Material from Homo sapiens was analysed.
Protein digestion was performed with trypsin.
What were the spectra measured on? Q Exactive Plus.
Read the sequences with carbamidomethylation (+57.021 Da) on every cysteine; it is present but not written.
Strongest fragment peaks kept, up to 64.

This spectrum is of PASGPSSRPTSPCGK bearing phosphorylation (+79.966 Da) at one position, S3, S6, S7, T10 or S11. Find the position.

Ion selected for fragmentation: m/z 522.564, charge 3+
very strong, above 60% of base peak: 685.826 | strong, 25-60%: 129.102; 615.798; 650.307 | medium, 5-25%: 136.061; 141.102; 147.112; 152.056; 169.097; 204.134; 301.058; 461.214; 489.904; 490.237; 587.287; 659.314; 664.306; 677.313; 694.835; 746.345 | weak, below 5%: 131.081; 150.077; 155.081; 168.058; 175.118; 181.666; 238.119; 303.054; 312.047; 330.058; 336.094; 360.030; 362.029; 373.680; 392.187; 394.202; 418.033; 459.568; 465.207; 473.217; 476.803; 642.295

Site = S3; peptide = PAS[+79.9663]GPSSRPTSPCGK. b3 at 336.094, y11^2 at 587.287 and y12^2 at 615.798 will fit S3 but will not fit S6. S3, not S7, is consistent with b3 at 336.094, y11^2 at 587.287 and y12^2 at 615.798. Modification at S3 explains y11^2 at 587.287, y12^2 at 615.798 and y7 at 746.345; modification at T10 does not.

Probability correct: 99%
Explained peaks: {"685.826": "y14-H3PO4^2", "650.307": "y13-H3PO4^2", "615.798": "y12^2", "129.102": "y1-H2O", "141.102": "a2", "587.287": "y11^2", "490.237": "parent-H3PO4^3 13C", "489.904": "parent-H3PO4^3", "461.214": "y4", "169.097": "b2", "204.134": "y2", "147.112": "y1", "746.345": "y7", "238.119": "b3-H3PO4", "336.094": "b3", "373.680": "y7^2", "155.081": "int(GP)", "392.187": "b5-H3PO4"}